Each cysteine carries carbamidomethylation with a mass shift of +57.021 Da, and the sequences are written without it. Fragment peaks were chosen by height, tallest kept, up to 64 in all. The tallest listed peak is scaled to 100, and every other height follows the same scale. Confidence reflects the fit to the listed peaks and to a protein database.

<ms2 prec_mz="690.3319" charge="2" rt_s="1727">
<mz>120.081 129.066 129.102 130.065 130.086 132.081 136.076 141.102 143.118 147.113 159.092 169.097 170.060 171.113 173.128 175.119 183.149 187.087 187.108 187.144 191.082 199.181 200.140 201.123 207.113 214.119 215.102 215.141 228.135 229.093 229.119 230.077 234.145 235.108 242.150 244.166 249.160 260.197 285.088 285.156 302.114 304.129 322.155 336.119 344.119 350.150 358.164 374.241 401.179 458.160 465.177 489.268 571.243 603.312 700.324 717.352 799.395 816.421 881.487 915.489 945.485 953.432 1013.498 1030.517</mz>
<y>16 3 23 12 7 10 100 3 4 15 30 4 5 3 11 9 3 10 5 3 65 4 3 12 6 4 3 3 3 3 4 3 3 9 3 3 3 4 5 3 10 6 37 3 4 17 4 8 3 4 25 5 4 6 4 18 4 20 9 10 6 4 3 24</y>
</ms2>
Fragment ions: 147.113 (y1+ +K) | 260.197 (y2+ +L) | 374.241 (y3+ +N) | 489.268 (y4+ +D) | 603.312 (y5+ +N) | 717.352 (y6+ +N) | 816.421 (y7+ +V) | 915.489 (y8+ +V) | 1030.517 (y9+ +D) | 350.150 (b2+ +YW) | 465.177 (b3+ +D) | 129.102 (y1-H2O+) | 130.086 (y1-NH3+) | 700.324 (y6-NH3+) | 799.395 (y7-NH3+) | 1013.498 (y9-NH3+) | 322.155 (a2+) | 187.108 (internal DV-CO) | 200.140 (internal NL-CO) | 214.119 (internal VN) | 215.102 (internal DV) | 228.135 (internal NL) | 229.093 (internal NN) | 230.077 (internal ND) | 302.114 (internal WD) | 344.119 (internal NND) | 401.179 (internal WDV) | 458.160 (internal NNDN) | 136.076 (immonium Y) | 159.092 (immonium W)
Match: YWDVVNNDNLK
Confidence in the match: 99%
Precursor error: -1.8 ppm; Bonds covered: 9 of 10; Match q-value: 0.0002

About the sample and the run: Digested with trypsin. How were the spectra acquired? On Q Exactive HF, using HCD.